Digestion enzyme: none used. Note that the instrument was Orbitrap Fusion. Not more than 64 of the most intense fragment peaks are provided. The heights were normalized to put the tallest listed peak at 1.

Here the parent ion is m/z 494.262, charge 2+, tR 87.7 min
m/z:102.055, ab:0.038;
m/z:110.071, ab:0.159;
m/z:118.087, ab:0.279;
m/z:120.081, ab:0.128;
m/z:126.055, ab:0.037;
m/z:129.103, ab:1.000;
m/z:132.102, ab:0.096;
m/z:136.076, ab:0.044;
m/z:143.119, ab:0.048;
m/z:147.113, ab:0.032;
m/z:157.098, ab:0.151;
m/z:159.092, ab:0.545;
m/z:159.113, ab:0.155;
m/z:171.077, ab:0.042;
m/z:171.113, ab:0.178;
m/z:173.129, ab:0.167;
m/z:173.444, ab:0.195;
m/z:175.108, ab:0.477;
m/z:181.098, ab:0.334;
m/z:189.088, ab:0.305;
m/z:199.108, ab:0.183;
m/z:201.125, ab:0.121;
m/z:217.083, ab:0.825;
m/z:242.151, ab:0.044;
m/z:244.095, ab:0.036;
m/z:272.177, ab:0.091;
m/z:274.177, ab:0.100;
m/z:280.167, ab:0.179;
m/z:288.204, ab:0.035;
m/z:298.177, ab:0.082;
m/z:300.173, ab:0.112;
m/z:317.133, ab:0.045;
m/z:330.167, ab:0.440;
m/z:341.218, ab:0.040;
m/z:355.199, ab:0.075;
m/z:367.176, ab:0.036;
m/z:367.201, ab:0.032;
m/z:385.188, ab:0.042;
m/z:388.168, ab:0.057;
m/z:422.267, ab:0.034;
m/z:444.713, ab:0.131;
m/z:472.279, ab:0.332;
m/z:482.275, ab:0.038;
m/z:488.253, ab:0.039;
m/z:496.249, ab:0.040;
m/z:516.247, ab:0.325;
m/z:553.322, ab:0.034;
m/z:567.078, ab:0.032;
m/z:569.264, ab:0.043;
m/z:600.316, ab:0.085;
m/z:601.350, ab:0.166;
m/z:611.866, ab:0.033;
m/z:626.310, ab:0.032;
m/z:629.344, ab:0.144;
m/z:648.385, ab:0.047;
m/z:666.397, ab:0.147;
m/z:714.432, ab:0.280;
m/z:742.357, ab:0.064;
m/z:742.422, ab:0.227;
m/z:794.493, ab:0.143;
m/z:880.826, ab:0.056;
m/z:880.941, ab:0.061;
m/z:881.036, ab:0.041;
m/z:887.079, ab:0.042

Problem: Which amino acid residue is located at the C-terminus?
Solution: Valine [V].

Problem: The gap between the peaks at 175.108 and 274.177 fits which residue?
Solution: The separation is 99.069, consistent with valine (V) at residue mass 99.068.

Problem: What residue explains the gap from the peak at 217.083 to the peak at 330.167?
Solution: The gap equals 113.084 and corresponds to leucine or isoleucine (L/I), which has a residue mass of 113.084.

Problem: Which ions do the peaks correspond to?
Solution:
118.087  y1 +V
175.108  y2 +G
274.177  y3 +V
472.279  y5 +PT
217.083  b2 +SE
330.167  b3 +L
516.247  b4 +W
157.098  y2-H2O
189.088  a2
488.253  a4
280.167  int PTV-H2O
298.177  int PTV
355.199  int PTVG
367.176  int WPT-H2O
385.188  int WPT
102.055  E immonium
159.092  W immonium

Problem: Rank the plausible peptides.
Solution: SELWPTVGV
Match confidence: 0.99

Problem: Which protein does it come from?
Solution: A disintegrin and metalloproteinase with thrombospondin motifs 7 (ADAMTS7, Q9UKP4), residues 1281 to 1289.

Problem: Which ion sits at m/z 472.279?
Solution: What appears at m/z 472.279 is y5, namely the last 5 residues (PTVGV), charge 1+.